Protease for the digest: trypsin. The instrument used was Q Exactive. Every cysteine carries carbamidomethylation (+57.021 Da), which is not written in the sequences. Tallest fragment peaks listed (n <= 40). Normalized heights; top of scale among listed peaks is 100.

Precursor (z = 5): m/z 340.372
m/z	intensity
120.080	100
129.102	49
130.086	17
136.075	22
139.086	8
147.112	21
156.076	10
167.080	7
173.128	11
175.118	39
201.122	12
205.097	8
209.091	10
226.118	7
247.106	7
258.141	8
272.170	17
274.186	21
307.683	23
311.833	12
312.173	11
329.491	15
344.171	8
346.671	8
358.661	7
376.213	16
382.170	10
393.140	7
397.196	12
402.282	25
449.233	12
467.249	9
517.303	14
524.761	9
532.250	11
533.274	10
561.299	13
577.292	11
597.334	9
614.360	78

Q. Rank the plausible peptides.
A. NKQDFNEAHPDKVR, very likely or NKEDFNQAHPDKVR, long shot
The fragments do not clearly separate these candidates.

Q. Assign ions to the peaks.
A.
m/z 120.080: Imm-F
m/z 614.360: y5
m/z 175.118: y1
m/z 402.282: y3
m/z 307.683: y5^2+
m/z 274.186: y2
m/z 376.213: y6^2+
m/z 517.303: y4
m/z 533.274: y9^2+
m/z 524.761: y9-NH3^2+
m/z 467.249: y8-H2O^2+
m/z 597.334: y5-NH3
m/z 226.118: b2-NH3

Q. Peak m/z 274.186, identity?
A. m/z 274.186 is assigned as y2, that is, the last 2 residues (VR), charge 1+.

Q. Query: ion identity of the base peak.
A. m/z 120.080 is labelled Imm-F, which refers to the immonium ion of phenylalanine.

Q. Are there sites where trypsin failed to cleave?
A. After K2 and K12; 2 in total.